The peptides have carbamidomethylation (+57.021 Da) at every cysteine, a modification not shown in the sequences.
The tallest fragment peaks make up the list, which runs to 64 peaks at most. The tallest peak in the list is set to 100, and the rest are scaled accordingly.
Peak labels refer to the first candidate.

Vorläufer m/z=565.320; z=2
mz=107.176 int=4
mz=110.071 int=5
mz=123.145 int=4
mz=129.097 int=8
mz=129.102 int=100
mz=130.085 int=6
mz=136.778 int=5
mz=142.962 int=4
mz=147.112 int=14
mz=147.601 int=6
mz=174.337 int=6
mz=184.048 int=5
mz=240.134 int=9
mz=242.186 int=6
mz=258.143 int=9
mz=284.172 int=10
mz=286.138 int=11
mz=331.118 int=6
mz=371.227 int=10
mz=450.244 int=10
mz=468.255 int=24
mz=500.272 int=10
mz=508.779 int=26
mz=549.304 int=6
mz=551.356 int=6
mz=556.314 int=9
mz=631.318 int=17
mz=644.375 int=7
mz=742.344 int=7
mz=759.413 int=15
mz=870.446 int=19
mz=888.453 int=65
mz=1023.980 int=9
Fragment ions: 147.112 is y1 +K; 284.172 is y2 +H; 468.255 is y4 +PS; 631.318 is y5 +Y; 759.413 is y6 +K; 888.453 is y7 +E; 508.779 is y8(2+) +K; 242.186 is b2 +IK; 371.227 is b3 +E; 129.102 is y1-H2O; 130.085 is y1-NH3; 450.244 is y4-H2O; 870.446 is y7-H2O; 644.375 is b5-H2O; 556.314 is p-H2O(2+); 240.134 is int. KE-H2O; 258.143 is int. KE; 549.304 is int. KEKY; 110.071 is H immonium
Interpretation: IKEKYPSHK (confident, 99%)
Modified residues: none
Elemental formula: C52H84N14O14
Calculated monoisotopic mass: 1128.6291 Da
Matched intensity: 80%
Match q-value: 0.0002
Precursor neutral mass: 1128.625 Da

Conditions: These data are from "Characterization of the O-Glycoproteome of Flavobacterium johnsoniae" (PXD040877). Biological source: Flavobacterium johnsoniae UW101. Sample details: strain: UW101; extract: SDS-PAGE gel bands, trypsin digest. Cleaved with trypsin. MS/MS acquired on Orbitrap Fusion Lumos.